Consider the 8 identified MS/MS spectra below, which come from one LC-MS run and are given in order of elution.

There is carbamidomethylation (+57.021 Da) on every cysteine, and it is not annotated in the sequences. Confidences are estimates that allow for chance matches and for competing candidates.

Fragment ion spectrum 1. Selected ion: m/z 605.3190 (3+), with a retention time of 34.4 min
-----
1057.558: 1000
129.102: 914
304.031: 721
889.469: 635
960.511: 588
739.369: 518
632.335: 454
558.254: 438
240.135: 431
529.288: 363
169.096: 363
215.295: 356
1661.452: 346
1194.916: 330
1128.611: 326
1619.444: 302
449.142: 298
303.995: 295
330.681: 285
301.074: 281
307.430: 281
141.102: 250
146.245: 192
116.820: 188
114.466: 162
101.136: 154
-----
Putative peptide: KAGGDEKAPAASVEQTVR (probable)
Peak assignments:
141.102 int AP-CO
169.096 int AP
240.135 b3-NH3
529.288 y10++
558.254 b6
632.335 y5
739.369 b8-H2O
889.469 y8
960.511 y9
1057.558 y10
1128.611 y11

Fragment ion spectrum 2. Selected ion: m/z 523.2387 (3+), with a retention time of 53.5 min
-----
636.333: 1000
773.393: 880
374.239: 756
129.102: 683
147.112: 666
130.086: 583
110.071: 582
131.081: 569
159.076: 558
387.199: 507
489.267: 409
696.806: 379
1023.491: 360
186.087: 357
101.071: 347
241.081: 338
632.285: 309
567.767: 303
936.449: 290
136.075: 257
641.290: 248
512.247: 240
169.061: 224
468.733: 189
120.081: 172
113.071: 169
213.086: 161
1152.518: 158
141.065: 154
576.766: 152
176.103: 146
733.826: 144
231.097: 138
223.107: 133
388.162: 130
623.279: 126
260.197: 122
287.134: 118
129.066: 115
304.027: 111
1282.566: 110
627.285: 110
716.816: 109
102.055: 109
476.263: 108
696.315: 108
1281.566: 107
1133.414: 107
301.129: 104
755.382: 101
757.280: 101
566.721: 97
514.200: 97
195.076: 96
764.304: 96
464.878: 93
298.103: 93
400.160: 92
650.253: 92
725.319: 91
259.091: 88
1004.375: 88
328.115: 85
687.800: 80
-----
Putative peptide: TGQEESYHFDGGLK (confident)
Peak assignments:
101.071 Imm-Q
102.055 Imm-E
110.071 Imm-H
120.081 Imm-F
129.102 y1-H2O
130.086 y1-NH3
131.081 a2
136.075 Imm-Y
141.065 b2-H2O
147.112 y1
159.076 b2
186.087 int GQ
231.097 int EE-CO
241.081 int EE-H2O
259.091 int EE
260.197 y2
287.134 b3
301.129 int YH
374.239 y4
387.199 y7++
388.162 int SYH
400.160 int HFD
468.733 y8++
489.267 y5
512.247 y9++
567.767 y10-H2O++
576.766 y10++
632.285 y11-H2O++
636.333 y6
641.290 y11++
696.315 y12-H2O++
696.806 y12-NH3++
725.319 y13-NH3++
733.826 y13++
755.382 y7-H2O
773.393 y7
936.449 y8
1023.491 y9
1152.518 y10
1281.566 y11
1282.566 y11 13C

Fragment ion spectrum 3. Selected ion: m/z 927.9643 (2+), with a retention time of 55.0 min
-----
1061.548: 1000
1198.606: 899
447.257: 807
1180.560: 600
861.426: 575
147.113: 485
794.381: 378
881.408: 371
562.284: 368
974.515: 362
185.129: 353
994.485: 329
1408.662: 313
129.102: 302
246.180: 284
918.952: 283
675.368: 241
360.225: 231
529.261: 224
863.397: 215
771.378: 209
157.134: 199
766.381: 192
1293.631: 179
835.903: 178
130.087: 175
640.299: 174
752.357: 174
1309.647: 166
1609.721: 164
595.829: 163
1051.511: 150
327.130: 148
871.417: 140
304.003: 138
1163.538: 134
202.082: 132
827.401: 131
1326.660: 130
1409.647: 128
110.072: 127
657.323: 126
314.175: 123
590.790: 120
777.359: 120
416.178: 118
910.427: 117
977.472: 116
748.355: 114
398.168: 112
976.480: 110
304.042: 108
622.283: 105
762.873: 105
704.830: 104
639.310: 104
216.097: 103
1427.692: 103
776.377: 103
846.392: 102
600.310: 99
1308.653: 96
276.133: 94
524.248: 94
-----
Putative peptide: LAENTQHSLGEIDSNVK (confident)
Peak assignments:
110.072 Imm-H
129.102 y1-H2O
130.087 y1-NH3
147.113 y1
157.134 a2
185.129 b2
202.082 int SN
216.097 int NT
246.180 y2
314.175 b3
360.225 y3
416.178 int AENT
447.257 y4
529.261 b5
562.284 y5
590.790 b11++
639.310 b6-H2O
640.299 b6-NH3
657.323 b6
675.368 y6
704.830 b13++
748.355 b14++
762.873 y14-NH3++
766.381 a7
771.378 y14++
776.377 b7-H2O
777.359 b7-NH3
794.381 b7
827.401 y15-NH3++
835.903 y15++
846.392 b16-NH3++
861.426 y8
863.397 b8-H2O
871.417 y16++
881.408 b8
918.952 p-H2O++
974.515 y9
976.480 b9-H2O
977.472 b9-NH3
994.485 b9
1051.511 b10
1061.548 y10
1163.538 b11-NH3
1180.560 b11
1198.606 y11
1293.631 b12
1308.653 y12-H2O
1309.647 y12-NH3
1326.660 y12
1408.662 b13
1427.692 y13
1609.721 b15

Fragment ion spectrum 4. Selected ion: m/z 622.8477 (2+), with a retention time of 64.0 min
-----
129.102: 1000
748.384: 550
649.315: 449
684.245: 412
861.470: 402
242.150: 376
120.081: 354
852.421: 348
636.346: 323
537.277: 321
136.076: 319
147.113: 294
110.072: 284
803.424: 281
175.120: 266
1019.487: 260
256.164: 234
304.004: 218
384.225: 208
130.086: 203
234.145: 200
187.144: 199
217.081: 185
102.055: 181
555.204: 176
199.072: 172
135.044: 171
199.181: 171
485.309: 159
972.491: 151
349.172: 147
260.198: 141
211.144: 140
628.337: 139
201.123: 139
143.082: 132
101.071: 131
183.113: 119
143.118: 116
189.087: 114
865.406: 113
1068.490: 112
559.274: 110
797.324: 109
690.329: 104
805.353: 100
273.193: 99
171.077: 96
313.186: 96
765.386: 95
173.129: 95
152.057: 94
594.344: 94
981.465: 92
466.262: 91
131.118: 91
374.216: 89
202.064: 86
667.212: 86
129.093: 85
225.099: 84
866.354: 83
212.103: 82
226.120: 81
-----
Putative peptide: AALQIVGTAADSK (confident)
Peak assignments:
101.071 Imm-Q
129.102 y1-H2O
130.086 y1-NH3
143.082 b2
147.113 y1
234.145 y2
256.164 b3
313.186 int ALQ
349.172 y3
384.225 b4
649.315 y7
748.384 y8
861.470 y9

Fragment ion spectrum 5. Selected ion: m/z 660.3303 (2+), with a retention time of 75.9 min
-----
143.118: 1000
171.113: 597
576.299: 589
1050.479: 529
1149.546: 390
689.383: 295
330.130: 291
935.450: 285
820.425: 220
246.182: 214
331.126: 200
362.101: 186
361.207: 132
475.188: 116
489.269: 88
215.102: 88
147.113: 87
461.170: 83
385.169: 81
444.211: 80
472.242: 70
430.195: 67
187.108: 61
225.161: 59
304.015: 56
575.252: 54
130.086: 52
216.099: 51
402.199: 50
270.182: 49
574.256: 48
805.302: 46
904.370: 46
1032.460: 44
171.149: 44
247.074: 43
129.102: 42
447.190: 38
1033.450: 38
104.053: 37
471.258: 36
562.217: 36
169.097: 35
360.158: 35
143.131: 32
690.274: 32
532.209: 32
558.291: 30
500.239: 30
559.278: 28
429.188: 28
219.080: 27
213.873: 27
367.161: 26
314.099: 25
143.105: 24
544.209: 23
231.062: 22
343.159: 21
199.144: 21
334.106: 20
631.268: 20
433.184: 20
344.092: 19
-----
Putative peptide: AVVDDMISQDVK (confident)
Peak assignments:
104.053 Imm-M
129.102 y1-H2O
130.086 y1-NH3
143.118 a2
147.113 y1
171.113 b2
171.149 int VV-CO
187.108 int VD-CO
199.144 int VV
215.102 int VD
216.099 int SQ
219.080 int DM-CO
231.062 int DD
246.182 y2
247.074 int DM
270.182 b3
330.130 int VDD
331.126 int SQD
343.159 int QDV
360.158 int DMI
361.207 y3
362.101 int DDM
402.199 y7-NH3++
430.195 int SQDV
444.211 int ISQD
447.190 int DMIS
461.170 int VDDM
471.258 y4-H2O
472.242 y4-NH3
475.188 int DDMI
489.269 y4
500.239 b5
558.291 y5-H2O
559.278 y5-NH3
576.299 y5
689.383 y6
820.425 y7
935.450 y8
1032.460 y9-H2O
1033.450 y9-NH3
1050.479 y9
1149.546 y10

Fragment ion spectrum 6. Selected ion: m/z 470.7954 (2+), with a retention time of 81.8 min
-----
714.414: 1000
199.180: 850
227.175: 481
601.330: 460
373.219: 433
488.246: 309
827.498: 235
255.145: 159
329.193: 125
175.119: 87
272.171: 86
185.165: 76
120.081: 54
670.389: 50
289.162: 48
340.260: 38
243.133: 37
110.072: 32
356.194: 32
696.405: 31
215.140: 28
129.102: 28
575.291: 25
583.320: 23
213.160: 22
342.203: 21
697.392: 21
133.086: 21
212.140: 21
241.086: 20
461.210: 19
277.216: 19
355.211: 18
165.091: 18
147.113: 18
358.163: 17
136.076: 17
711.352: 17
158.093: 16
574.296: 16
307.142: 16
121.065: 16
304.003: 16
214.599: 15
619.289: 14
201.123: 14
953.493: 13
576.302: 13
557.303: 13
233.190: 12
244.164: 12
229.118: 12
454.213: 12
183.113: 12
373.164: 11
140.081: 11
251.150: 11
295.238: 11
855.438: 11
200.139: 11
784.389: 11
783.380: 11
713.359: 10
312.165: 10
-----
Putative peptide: ILLIDTPR (confident)
Peak assignments:
158.093 y1-NH3
175.119 y1
199.180 a2
201.123 int ID-CO
227.175 b2
229.118 int ID
255.145 y2-NH3
272.171 y2
340.260 b3
342.203 int LID
355.211 y3-H2O
356.194 y3-NH3
373.219 y3
488.246 y4
583.320 y5-H2O
601.330 y5
696.405 y6-H2O
697.392 y6-NH3
714.414 y6
827.498 y7

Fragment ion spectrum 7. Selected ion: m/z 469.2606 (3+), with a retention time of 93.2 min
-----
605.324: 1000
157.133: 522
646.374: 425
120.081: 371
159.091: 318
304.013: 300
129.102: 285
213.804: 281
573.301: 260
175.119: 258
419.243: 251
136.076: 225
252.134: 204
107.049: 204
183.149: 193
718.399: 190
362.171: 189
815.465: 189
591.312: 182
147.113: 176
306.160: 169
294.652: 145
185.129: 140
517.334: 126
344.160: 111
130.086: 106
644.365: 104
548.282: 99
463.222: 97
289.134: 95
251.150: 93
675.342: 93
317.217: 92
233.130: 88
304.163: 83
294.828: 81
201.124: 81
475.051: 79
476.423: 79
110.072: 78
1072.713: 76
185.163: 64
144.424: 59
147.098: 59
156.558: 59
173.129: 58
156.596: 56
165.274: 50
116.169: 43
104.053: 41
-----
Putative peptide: KTPYTPIWLMR (confident)
Peak assignments:
104.053 Imm-M
136.076 Imm-Y
159.091 Imm-W
175.119 y1
289.134 y2-NH3
294.652 y4-NH3++
306.160 y2
344.160 int TPY-H2O
362.171 int TPY
419.243 y3
463.222 int TPYT
573.301 b5-H2O
591.312 b5
605.324 y4
815.465 y6

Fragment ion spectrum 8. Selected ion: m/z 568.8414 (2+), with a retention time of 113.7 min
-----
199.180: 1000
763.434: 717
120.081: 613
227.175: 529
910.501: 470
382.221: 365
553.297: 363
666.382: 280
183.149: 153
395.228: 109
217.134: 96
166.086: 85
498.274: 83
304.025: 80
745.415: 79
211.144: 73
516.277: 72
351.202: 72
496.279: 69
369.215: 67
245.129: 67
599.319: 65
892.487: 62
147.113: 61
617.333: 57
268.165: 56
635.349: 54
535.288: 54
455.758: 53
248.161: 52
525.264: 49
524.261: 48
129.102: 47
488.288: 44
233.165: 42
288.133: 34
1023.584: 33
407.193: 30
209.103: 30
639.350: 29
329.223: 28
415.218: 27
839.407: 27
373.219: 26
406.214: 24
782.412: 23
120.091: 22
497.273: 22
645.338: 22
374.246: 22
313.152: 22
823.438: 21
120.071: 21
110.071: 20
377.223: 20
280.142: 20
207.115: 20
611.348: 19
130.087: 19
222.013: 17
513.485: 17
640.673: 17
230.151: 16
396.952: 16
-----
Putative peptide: IIFPLGTFTK (confident)
Peak assignments:
120.081 Imm-F
129.102 y1-H2O
130.087 y1-NH3
147.113 y1
183.149 int PL-CO
199.180 a2
211.144 int PL
217.134 int FP-CO
227.175 b2
230.151 y2-H2O
245.129 int FP
248.161 y2
268.165 int PLG
369.215 int PLGT
373.219 y7-H2O++
374.246 b3
382.221 y7++
395.228 y3
407.193 int GTFT
455.758 y8++
496.279 y4
516.277 int PLGTF
535.288 y5-H2O
553.297 y5
617.333 int PLGTFT
666.382 y6
763.434 y7
892.487 y8-H2O
910.501 y8
1023.584 y9

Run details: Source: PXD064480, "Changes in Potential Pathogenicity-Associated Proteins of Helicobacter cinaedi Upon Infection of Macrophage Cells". The sample is from Helicobacter cinaedi CCUG 18818 = ATCC BAA-847. Experimental condition: strain: ATCC BAA-847. Digested with trypsin. Mass spectrometer: Q Exactive HF.